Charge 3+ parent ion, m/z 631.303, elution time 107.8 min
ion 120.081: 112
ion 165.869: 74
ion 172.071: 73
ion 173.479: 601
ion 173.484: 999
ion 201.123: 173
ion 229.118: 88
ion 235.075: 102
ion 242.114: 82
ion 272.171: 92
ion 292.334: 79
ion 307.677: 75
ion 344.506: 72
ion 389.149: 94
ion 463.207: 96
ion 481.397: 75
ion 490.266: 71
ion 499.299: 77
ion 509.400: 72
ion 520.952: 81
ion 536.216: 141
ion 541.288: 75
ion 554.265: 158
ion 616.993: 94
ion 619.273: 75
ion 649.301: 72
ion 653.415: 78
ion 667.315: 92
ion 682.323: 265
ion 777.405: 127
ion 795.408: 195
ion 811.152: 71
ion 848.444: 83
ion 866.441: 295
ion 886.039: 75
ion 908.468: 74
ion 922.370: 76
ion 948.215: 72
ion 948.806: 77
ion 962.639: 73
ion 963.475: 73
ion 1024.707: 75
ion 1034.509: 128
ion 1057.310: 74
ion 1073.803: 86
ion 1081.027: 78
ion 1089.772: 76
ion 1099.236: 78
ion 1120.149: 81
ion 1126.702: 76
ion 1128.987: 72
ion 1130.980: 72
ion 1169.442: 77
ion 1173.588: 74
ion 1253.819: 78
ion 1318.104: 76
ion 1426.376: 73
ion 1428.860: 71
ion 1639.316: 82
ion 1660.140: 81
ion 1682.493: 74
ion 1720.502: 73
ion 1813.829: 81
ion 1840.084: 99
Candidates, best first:
1) M[Oxidation]SATFIGNSTAIQEMFK | 90%
PTMs: oxidation on M1; Molecular formula: C82H130N20O27S2; Monoisotopic mass: 1890.8856 Da; Bond coverage: 6 of 16; Species: Chlamydomonas reinhardtii; Precursor neutral mass: 1890.887 Da
Fragment assignments: F immonium = 120.081, b2+ = 235.075, b3-CH4SO+ = 242.114, b4-H2O+ = 389.149, b5-H2O+ = 536.216, y4+ = 554.265, b6-H2O+ = 649.301, b6+ = 667.315, y5+ = 682.323, y6+ = 795.408, y7+ = 866.441

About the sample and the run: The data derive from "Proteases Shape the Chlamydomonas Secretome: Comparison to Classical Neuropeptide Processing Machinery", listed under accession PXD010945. The origin of the sample is Chlamydomonas reinhardtii. Sample details: material: soluble secretome of mating gametes; extract: SDS-PAGE gel slice, tryptic digest. The proteins underwent trypsin digestion. The measurements used Orbitrap Fusion as the mass spectrometer and HCD for fragmentation.